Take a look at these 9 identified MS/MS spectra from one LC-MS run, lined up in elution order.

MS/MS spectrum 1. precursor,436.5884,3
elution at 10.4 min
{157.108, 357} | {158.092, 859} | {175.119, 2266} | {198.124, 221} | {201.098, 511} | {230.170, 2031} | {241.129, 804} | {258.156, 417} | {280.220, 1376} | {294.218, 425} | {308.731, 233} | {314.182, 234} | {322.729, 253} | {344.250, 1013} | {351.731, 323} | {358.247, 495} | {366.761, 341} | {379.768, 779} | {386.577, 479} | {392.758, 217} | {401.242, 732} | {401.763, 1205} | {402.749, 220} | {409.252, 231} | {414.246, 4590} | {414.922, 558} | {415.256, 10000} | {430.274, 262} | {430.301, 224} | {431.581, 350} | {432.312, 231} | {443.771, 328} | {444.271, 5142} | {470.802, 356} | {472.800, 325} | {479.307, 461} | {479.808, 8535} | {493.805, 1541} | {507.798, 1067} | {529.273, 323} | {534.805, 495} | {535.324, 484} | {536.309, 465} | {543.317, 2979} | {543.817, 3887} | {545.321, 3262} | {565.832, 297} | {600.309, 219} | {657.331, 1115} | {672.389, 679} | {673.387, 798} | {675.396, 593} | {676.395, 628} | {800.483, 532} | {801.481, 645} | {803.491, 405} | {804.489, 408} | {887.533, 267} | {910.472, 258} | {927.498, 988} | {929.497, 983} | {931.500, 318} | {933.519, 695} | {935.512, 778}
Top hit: (tmt)-K(tmt)GADGVM(ox)R
Probability: 0.98
Also possible: none found
PTMs: a TMT 6/10/11-plex tag on the N-terminus, a TMT 6/10/11-plex tag on K1 and oxidation on M7; Bonds covered: 6 of 7
Ions assigned: 175.119 -> y1; 294.218 -> b1^2; 322.729 -> b2^2; 358.247 -> b3^2; 887.533 -> b5; 444.271 -> b5^2; 493.805 -> b6^2; 157.108 -> y1-H2O; 158.092 -> y1-NH3; 258.156 -> y2-CH4SO; 414.246 -> y4-CH4SO; 529.273 -> y5-CH4SO; 600.309 -> y6-CH4SO; 657.331 -> y7-CH4SO; 415.256 -> precursor-CH4SO^3; 230.170 -> cleaved tag

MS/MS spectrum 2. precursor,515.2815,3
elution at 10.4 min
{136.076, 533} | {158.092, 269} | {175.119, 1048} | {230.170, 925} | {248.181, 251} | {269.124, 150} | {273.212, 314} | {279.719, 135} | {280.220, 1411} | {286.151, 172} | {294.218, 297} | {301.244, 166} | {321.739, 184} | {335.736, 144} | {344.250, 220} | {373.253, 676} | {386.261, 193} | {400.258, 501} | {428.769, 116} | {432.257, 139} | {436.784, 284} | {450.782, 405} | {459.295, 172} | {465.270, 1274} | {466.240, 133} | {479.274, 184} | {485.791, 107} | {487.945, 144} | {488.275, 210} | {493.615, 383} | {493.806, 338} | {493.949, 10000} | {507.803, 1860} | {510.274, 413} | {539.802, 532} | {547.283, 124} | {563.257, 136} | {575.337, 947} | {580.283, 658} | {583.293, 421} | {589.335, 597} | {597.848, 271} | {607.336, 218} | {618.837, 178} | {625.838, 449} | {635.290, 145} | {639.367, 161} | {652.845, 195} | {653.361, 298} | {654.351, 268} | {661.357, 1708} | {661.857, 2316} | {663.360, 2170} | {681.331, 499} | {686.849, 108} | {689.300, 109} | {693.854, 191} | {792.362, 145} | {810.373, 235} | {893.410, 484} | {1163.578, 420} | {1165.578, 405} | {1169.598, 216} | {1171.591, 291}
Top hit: (tmt)-K(tmt)M(ox)ETNYQR
Probability: 0.90
Also possible: none found
PTMs: a TMT 6/10/11-plex tag on the N-terminus, a TMT 6/10/11-plex tag on K1 and oxidation on M2; Bonds covered: 6 of 7
Ions assigned: 175.119 -> y1; 466.240 -> y3; 580.283 -> y4; 681.331 -> y5; 810.373 -> y6; 294.218 -> b1^2; 432.257 -> b3^2; 539.802 -> b5^2; 158.092 -> y1-NH3; 286.151 -> y2-NH3; 563.257 -> y4-NH3; 792.362 -> y6-H2O; 893.410 -> y7-CH4SO; 493.949 -> precursor-CH4SO^3; 136.076 -> immonium Y; 230.170 -> cleaved tag

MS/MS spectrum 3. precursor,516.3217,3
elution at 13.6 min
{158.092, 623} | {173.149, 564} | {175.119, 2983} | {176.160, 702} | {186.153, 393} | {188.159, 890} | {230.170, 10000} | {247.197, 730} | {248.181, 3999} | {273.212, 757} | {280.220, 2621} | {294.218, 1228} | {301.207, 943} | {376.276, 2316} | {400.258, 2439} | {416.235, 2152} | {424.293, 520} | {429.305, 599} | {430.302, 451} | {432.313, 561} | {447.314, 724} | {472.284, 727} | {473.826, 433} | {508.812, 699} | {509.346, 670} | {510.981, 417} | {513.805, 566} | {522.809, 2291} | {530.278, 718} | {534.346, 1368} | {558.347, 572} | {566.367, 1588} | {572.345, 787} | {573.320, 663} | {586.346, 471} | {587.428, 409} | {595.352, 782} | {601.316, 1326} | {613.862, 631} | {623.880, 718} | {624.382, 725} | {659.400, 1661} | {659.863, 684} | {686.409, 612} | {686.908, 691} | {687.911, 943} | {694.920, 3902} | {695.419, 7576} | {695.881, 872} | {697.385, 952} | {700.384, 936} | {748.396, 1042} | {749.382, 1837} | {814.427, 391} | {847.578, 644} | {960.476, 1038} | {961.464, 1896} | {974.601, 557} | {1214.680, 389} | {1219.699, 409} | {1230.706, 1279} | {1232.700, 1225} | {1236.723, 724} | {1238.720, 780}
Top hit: (tmt)-ADNAVNK(tmt)K(tmt)
Probability: 0.99
Also possible: none found
PTMs: a TMT 6/10/11-plex tag on the N-terminus, a TMT 6/10/11-plex tag on K7 and a TMT 6/10/11-plex tag on K8; Bonds covered: 7 of 7
Ions assigned: 376.276 -> y1; 847.578 -> y3; 424.293 -> y3^2; 473.826 -> y4^2; 509.346 -> y5^2; 566.367 -> y6^2; 623.880 -> y7^2; 301.207 -> b1; 416.235 -> b2; 530.278 -> b3; 601.316 -> b4; 700.384 -> b5; 814.427 -> b6; 586.346 -> b7^2; 273.212 -> a1; 573.320 -> a4; 230.170 -> cleaved tag; 624.382 -> y7^2 13C

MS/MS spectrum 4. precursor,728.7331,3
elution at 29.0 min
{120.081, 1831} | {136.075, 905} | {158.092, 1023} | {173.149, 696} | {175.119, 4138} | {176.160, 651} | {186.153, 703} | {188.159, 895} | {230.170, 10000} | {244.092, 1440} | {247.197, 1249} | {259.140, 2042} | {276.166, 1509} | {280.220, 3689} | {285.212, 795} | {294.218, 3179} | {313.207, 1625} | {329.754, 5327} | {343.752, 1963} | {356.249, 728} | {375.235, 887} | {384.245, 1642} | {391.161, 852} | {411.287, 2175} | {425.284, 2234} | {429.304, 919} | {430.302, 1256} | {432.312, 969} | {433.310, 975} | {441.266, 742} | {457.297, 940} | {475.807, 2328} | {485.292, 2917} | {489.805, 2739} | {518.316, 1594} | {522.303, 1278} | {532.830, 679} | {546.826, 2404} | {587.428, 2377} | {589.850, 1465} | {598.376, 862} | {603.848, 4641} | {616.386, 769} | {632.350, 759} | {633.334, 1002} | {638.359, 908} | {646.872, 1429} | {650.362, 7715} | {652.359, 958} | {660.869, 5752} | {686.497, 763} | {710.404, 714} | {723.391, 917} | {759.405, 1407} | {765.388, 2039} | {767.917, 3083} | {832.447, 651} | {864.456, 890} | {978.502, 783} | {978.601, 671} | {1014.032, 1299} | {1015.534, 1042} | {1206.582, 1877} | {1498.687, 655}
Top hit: (tmt)-K(tmt)VYEGGNNVDQFVTR
Probability: 0.99
Also possible: none found
PTMs: a TMT 6/10/11-plex tag on the N-terminus and a TMT 6/10/11-plex tag on K1; Bonds covered: 14 of 14
Ions assigned: 175.119 -> y1; 276.166 -> y2; 375.235 -> y3; 522.303 -> y4; 650.362 -> y5; 765.388 -> y6; 864.456 -> y7; 978.502 -> y8; 1206.582 -> y11; 1498.687 -> y13; 587.428 -> b1; 294.218 -> b1^2; 686.497 -> b2; 343.752 -> b2^2; 425.284 -> b3^2; 978.601 -> b4; 489.805 -> b4^2; 518.316 -> b5^2; 546.826 -> b6^2; 603.848 -> b7^2; 660.869 -> b8^2; 710.404 -> b9^2; 767.917 -> b10^2; 158.092 -> y1-NH3; 259.140 -> y2-NH3; 632.350 -> y5-H2O; 633.334 -> y5-NH3; 652.359 -> b8-NH3^2; 759.405 -> b10-NH3^2; 244.092 -> internal DQ; 391.161 -> internal DQF; 120.081 -> immonium F; 136.075 -> immonium Y; 230.170 -> cleaved tag

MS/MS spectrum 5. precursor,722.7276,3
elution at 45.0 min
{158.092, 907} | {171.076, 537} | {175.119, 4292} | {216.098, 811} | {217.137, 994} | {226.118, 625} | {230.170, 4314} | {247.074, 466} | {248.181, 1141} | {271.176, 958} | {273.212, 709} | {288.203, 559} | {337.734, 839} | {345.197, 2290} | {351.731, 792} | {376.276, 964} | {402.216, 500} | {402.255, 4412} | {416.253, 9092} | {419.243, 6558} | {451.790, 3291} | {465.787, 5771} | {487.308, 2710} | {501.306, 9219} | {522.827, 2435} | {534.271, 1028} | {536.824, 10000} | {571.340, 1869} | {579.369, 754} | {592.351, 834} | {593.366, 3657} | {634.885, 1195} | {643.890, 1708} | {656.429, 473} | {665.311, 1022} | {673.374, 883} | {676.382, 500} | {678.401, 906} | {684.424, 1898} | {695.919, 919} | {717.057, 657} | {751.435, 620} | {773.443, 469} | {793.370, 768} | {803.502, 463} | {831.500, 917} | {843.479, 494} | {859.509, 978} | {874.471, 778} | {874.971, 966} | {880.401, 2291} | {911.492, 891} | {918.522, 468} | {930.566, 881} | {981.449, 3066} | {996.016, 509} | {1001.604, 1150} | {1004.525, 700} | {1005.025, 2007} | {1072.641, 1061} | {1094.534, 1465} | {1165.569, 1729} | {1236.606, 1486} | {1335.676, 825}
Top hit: (tmt)-DK(tmt)EVAALTSQMDMLR
Probability: 0.99
Also possible: none found
PTMs: a TMT 6/10/11-plex tag on the N-terminus and a TMT 6/10/11-plex tag on K2; Bonds covered: 14 of 14
Ions assigned: 175.119 -> y1; 288.203 -> y2; 419.243 -> y3; 534.271 -> y4; 665.311 -> y5; 793.370 -> y6; 880.401 -> y7; 981.449 -> y8; 1094.534 -> y9; 1165.569 -> y10; 1236.606 -> y11; 1335.676 -> y12; 911.492 -> y14^2; 345.197 -> b1; 351.731 -> b2^2; 831.500 -> b3; 416.253 -> b3^2; 930.566 -> b4; 465.787 -> b4^2; 1001.604 -> b5; 501.306 -> b5^2; 1072.641 -> b6; 536.824 -> b6^2; 593.366 -> b7^2; 643.890 -> b8^2; 751.435 -> b10^2; 874.471 -> b12^2; 158.092 -> y1-NH3; 271.176 -> y2-NH3; 402.216 -> y3-NH3; 634.885 -> b8-H2O^2; 678.401 -> b9-H2O^2; 803.502 -> a3; 717.057 -> precursor-NH3^3; 216.098 -> internal SQ; 247.074 -> internal MD; 487.308 -> internal K(tmt)E; 230.170 -> cleaved tag; 874.971 -> b12^2 13C

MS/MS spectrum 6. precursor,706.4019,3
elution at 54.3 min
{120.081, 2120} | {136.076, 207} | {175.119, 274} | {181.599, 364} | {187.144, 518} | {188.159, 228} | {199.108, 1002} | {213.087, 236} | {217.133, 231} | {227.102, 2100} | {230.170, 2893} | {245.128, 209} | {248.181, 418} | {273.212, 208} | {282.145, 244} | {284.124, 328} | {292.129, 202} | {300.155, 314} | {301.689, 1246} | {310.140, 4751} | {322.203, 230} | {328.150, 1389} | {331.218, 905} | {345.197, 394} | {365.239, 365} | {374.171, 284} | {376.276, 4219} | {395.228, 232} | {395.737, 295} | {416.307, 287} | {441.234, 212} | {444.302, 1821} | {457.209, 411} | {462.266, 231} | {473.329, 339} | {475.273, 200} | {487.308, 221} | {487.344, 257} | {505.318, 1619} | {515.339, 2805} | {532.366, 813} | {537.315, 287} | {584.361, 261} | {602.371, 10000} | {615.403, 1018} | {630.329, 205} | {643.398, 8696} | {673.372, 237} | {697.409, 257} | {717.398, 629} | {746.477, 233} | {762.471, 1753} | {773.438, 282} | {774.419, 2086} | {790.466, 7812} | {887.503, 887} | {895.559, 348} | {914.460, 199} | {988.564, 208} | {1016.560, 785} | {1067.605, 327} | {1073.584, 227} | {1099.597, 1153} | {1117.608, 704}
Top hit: (tmt)-TLAQFPETLLGDPEK(tmt)
Probability: 0.99
Also possible: none found
PTMs: a TMT 6/10/11-plex tag on the N-terminus and a TMT 6/10/11-plex tag on K15; Bonds covered: 12 of 14
Ions assigned: 376.276 -> y1; 505.318 -> y2; 602.371 -> y3; 301.689 -> y3^2; 717.398 -> y4; 774.419 -> y5; 331.218 -> b1; 444.302 -> b2; 515.339 -> b3; 643.398 -> b4; 790.466 -> b5; 1016.560 -> b7; 1117.608 -> b8; 487.308 -> y2-H2O; 584.361 -> y3-H2O; 773.438 -> b5-NH3; 1099.597 -> b8-H2O; 416.307 -> a2; 487.344 -> a3; 615.403 -> a4; 762.471 -> a5; 988.564 -> a7; 199.108 -> internal PE-CO; 213.087 -> internal DP; 217.133 -> internal FP-CO; 227.102 -> internal PE; 245.128 -> internal FP; 310.140 -> internal PET-H2O; 328.150 -> internal PET; 374.171 -> internal FPE; 441.234 -> internal PETL; 120.081 -> immonium F; 230.170 -> cleaved tag

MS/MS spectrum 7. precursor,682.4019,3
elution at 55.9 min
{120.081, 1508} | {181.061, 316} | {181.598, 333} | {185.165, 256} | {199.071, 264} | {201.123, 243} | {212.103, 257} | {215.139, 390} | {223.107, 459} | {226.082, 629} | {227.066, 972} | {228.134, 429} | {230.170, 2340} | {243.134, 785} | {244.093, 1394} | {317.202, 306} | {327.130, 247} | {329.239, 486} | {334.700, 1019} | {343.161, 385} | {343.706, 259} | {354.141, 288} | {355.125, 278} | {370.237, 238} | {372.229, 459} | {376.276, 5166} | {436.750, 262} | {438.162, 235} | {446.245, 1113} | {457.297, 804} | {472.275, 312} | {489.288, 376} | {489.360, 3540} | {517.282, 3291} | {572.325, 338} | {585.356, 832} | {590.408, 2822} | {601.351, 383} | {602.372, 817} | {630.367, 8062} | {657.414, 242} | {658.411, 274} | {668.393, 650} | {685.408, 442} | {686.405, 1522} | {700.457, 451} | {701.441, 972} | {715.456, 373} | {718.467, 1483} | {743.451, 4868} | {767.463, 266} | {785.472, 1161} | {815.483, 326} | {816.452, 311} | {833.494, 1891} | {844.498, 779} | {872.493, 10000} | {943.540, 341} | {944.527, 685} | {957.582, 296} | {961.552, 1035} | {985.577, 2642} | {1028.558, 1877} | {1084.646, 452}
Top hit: (tmt)-SEALLELVQDQTLK(tmt)
Probability: 0.99
Also possible: none found
PTMs: a TMT 6/10/11-plex tag on the N-terminus and a TMT 6/10/11-plex tag on K14; Bonds covered: 13 of 13
Ions assigned: 376.276 -> y1; 489.360 -> y2; 590.408 -> y3; 718.467 -> y4; 833.494 -> y5; 961.552 -> y6; 317.202 -> b1; 446.245 -> b2; 517.282 -> b3; 630.367 -> b4; 743.451 -> b5; 872.493 -> b6; 985.577 -> b7; 1084.646 -> b8; 700.457 -> y4-H2O; 701.441 -> y4-NH3; 815.483 -> y5-H2O; 943.540 -> y6-H2O; 944.527 -> y6-NH3; 472.275 -> y6-H2O^2; 489.288 -> a3; 602.372 -> a4; 715.456 -> a5; 844.498 -> a6; 957.582 -> a7; 215.139 -> internal TL; 228.134 -> internal VQ; 243.134 -> internal LE; 244.093 -> internal QD; 343.161 -> internal VQD; 230.170 -> cleaved tag

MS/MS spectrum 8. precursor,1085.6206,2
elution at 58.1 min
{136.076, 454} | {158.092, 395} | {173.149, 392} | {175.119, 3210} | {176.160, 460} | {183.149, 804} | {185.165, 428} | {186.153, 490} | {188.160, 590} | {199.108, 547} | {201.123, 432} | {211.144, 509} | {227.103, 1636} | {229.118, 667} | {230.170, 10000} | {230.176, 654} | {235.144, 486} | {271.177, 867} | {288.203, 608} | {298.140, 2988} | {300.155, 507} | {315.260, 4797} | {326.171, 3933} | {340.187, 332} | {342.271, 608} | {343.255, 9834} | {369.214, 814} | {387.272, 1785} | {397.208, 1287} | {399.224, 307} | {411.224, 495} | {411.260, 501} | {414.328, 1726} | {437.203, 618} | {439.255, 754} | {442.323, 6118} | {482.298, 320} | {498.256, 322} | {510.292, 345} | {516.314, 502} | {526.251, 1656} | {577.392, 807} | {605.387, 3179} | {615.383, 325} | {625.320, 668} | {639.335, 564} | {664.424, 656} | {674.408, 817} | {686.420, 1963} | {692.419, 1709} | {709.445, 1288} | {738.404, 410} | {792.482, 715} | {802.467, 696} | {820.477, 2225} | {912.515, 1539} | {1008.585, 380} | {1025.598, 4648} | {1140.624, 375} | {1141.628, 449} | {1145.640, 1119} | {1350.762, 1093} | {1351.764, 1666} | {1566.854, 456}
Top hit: (tmt)-LVYSQPLDLPEAVEVIR
Probability: 0.99
Also possible: none found
PTMs: a TMT 6/10/11-plex tag on the N-terminus; Bonds covered: 14 of 16
Ions assigned: 175.119 -> y1; 288.203 -> y2; 387.272 -> y3; 516.314 -> y4; 615.383 -> y5; 686.420 -> y6; 912.515 -> y8; 1025.598 -> y9; 1140.624 -> y10; 1350.762 -> y12; 343.255 -> b1; 442.323 -> b2; 605.387 -> b3; 692.419 -> b4; 820.477 -> b5; 1145.640 -> b8; 158.092 -> y1-NH3; 271.177 -> y2-NH3; 674.408 -> b4-H2O; 802.467 -> b5-H2O; 315.260 -> a1; 414.328 -> a2; 577.392 -> a3; 664.424 -> a4; 792.482 -> a5; 183.149 -> internal PL-CO; 199.108 -> internal PE-CO; 201.123 -> internal LD-CO; 211.144 -> internal PL; 227.103 -> internal PE; 229.118 -> internal LD; 298.140 -> internal PEA; 300.155 -> internal EAV; 326.171 -> internal PLD; 340.187 -> internal LPE; 397.208 -> internal PEAV; 399.224 -> internal AVEV; 411.224 -> internal LPEA; 439.255 -> internal PLDL; 526.251 -> internal PEAVE; 625.320 -> internal PEAVEV; 136.076 -> immonium Y; 230.170 -> cleaved tag; 1141.628 -> y10 13C; 1351.764 -> y12 13C

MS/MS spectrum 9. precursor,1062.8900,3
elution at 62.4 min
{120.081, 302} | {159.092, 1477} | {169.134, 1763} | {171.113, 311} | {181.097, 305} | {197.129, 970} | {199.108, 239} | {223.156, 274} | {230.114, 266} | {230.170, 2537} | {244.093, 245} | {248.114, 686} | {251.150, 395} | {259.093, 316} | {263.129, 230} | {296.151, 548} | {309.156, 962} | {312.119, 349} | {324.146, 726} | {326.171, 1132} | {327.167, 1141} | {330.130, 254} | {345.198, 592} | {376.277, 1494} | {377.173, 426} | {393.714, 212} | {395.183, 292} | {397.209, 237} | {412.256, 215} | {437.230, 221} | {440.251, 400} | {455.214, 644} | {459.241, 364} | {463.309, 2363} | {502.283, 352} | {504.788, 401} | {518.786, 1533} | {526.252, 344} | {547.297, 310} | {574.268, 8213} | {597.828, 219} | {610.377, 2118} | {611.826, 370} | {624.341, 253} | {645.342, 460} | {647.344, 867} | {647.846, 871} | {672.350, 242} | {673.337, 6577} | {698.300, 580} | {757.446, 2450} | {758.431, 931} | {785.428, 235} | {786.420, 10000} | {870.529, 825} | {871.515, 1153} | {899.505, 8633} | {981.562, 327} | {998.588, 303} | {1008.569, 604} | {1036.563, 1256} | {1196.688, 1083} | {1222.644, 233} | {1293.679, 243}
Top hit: (tmt)-DNDVLLHWAPVEEAGDPTQIFFSK(tmt)
Probability: 0.99
Also possible: none found
PTMs: a TMT 6/10/11-plex tag on the N-terminus and a TMT 6/10/11-plex tag on K24; Bonds covered: 16 of 23
Ions assigned: 376.277 -> y1; 463.309 -> y2; 610.377 -> y3; 757.446 -> y4; 870.529 -> y5; 998.588 -> y6; 1196.688 -> y8; 345.198 -> b1; 459.241 -> b2; 574.268 -> b3; 673.337 -> b4; 786.420 -> b5; 899.505 -> b6; 1036.563 -> b7; 518.786 -> b7^2; 1222.644 -> b8; 611.826 -> b8^2; 1293.679 -> b9; 647.344 -> b9^2; 223.156 -> y2-H2O^2; 981.562 -> y6-NH3; 647.846 -> y9-NH3^2; 645.342 -> a4; 758.431 -> a5; 871.515 -> a6; 1008.569 -> a7; 169.134 -> internal PV-CO; 171.113 -> internal PT-CO; 181.097 -> internal PT-H2O; 197.129 -> internal PV; 199.108 -> internal PT; 230.114 -> internal TQ; 244.093 -> internal AGD; 251.150 -> internal LH; 259.093 -> internal EE; 296.151 -> internal HW-CO; 309.156 -> internal PTQ-H2O; 312.119 -> internal EEA-H2O; 324.146 -> internal HW; 326.171 -> internal PVE; 327.167 -> internal PTQ; 330.130 -> internal EEA; 395.183 -> internal HWA; 397.209 -> internal APVE; 437.230 -> internal LHW; 440.251 -> internal PTQI; 455.214 -> internal PVEE; 526.252 -> internal PVEEA; 120.081 -> immonium F; 159.092 -> immonium W; 230.170 -> cleaved tag

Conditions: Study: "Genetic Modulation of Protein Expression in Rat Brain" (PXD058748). Taxonomy: Rattus norvegicus. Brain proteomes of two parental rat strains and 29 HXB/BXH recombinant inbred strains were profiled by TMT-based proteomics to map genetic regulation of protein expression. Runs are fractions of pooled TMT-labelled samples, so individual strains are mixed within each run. Sample conditions: material: whole brain. Proteins were subjected to digestion with trypsin. Which instrument and fragmentation? Orbitrap Fusion and HCD.